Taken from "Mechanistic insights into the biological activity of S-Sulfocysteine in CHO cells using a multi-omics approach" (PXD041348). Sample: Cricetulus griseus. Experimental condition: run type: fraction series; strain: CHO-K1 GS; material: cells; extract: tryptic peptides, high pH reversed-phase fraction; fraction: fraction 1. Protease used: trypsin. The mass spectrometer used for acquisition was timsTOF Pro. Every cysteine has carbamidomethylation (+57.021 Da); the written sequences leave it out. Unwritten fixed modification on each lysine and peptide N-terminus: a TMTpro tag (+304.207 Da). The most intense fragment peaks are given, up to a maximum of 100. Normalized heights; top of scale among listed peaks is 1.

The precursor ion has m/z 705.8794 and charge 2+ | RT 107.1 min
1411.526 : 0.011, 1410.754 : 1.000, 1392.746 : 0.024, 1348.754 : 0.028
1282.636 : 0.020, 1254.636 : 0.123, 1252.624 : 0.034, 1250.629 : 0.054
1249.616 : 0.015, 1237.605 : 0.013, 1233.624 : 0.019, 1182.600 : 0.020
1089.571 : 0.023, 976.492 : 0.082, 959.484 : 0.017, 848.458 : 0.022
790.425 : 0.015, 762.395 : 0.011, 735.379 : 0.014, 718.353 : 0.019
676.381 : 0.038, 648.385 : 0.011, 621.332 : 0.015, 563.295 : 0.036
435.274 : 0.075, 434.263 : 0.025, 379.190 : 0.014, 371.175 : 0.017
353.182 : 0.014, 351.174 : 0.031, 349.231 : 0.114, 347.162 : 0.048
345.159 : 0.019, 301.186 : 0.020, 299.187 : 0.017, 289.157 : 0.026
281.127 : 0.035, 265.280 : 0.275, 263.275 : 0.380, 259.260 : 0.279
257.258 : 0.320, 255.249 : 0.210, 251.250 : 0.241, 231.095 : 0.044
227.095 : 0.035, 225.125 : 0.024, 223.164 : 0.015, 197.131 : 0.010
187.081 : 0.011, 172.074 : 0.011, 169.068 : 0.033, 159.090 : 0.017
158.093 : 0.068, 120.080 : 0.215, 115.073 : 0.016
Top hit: EELNADLFR
Estimated confidence: 0.85
Next best: other (confidence 0.15)
Chemical formula: C56[13C]7H100N14[15N]2O20 | Monoisotopic mass: 1409.7475 Da | Precursor error: -2.3 ppm | Share of listed intensity explained: 39% | Backbone bonds with an ion: 6 of 8 | Precursor neutral mass: 1409.744 Da | Termini: one end was not made by the enzyme
Fragment matches: 1410.75 prec | 120.08 imm(F) | 976.49 b6 | 435.27 y3 | 158.09 y1-NH3 | 676.38 b3 | 563.30 b2 | 434.26 b1 | 1089.57 b7 | 848.46 y7 | 718.35 y6-NH3 | 959.48 y8-H2O | 621.33 y5 | 790.43 b4 | 735.38 y6 | 648.39 a3